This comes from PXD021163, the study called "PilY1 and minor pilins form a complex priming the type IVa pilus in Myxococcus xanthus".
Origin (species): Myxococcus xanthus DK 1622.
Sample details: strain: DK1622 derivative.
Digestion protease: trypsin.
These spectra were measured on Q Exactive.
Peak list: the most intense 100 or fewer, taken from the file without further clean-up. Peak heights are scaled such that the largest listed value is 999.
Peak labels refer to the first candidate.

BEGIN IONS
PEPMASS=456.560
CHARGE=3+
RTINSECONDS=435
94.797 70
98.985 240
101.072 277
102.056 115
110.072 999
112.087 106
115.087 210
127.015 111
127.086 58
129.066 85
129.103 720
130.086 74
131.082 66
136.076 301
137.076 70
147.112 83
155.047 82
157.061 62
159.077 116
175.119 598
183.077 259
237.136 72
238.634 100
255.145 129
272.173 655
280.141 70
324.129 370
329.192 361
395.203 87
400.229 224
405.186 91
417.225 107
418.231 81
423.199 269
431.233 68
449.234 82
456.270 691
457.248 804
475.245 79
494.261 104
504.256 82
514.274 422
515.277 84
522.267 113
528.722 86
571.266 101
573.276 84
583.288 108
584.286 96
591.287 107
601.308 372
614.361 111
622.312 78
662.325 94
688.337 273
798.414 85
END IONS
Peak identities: 175.119 -> y1+ +R; 272.173 -> y2+ +P; 400.229 -> y3+ +Q; 514.274 -> y4+ +N; 601.308 -> y5+ +S; 688.337 -> y6+ +S; 324.129 -> b3+ +EGH; 423.199 -> b4+ +V; 522.267 -> b5+ +V; 255.145 -> y2-NH3+; 405.186 -> b4-H2O+; 504.256 -> b5-H2O+; 591.287 -> b6-H2O+; 662.325 -> b7-H2O+; 102.056 -> a1+; 159.077 -> a2+; 395.203 -> a4+; 237.136 -> int. HV; 101.072 -> Imm-Q; 110.072 -> Imm-H; 112.087 -> Imm-R-NH3; 515.277 -> y4+ 13C
Peptide call: EGHVVSASSNQPR - 0.99
Modified residues: none
Calculated monoisotopic mass: 1366.6589 Da
Backbone bonds with an ion: 9 of 12
Protein: PatA-like N-terminal domain-containing protein (MXAN_3211, Q1D7G1)
Species: Myxococcus xanthus
Stretches of unproven order: E1-H3, S6-A7